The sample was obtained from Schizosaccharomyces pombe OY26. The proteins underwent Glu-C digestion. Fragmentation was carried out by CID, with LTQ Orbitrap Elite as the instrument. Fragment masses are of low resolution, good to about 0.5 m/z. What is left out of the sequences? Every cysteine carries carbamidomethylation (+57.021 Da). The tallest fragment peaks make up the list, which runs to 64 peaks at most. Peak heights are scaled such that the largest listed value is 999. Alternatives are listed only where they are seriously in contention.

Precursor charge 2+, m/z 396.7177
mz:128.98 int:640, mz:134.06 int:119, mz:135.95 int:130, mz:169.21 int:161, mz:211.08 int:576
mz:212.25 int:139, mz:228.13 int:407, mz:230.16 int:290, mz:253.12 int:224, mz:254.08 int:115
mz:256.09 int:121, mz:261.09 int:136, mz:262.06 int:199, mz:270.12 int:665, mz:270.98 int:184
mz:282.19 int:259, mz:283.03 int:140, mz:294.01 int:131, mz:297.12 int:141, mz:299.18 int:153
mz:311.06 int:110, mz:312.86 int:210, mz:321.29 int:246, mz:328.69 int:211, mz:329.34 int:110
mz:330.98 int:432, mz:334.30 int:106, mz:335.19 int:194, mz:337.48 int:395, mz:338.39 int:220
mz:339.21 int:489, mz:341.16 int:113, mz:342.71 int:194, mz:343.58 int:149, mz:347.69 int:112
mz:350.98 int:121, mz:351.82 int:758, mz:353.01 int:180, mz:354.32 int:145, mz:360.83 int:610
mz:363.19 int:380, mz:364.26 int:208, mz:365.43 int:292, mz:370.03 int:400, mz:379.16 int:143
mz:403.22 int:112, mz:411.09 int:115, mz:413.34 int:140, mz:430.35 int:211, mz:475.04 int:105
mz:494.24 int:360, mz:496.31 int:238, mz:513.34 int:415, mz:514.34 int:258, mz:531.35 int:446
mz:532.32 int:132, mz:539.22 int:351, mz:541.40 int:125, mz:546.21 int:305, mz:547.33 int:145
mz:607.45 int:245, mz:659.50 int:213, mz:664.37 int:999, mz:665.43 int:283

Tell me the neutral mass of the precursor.
A neutral mass of 791.421 Da follows from (m/z − 1.00728) × 2.

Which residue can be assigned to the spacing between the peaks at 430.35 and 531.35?
Subtraction gives 101.00, which matches the residue mass of threonine (T) (101.05).

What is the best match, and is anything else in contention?
KGIMTKD [high, 99%]

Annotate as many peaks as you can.
134.06 = y1 | 169.21 = b2-NH3 | 262.06 = y2 | 282.19 = b3-NH3 | 299.18 = b3 | 363.19 = y3 | 430.35 = b4 | 494.24 = y4 | 513.34 = b5-H2O | 531.35 = b5 | 532.32 = b5 M+1 | 607.45 = y5 | 659.50 = b6 | 664.37 = y6 | 665.43 = y6 M+1

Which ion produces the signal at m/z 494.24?
Identity of m/z 494.24: y4 - the last 4 residues (MTKD), charge 1+.

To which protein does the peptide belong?
Probable isocitrate dehydrogenase [NADP], mitochondrial (idp1, O14254), residues 400 to 406.

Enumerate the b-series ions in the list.
b3, b4, b5 and b6.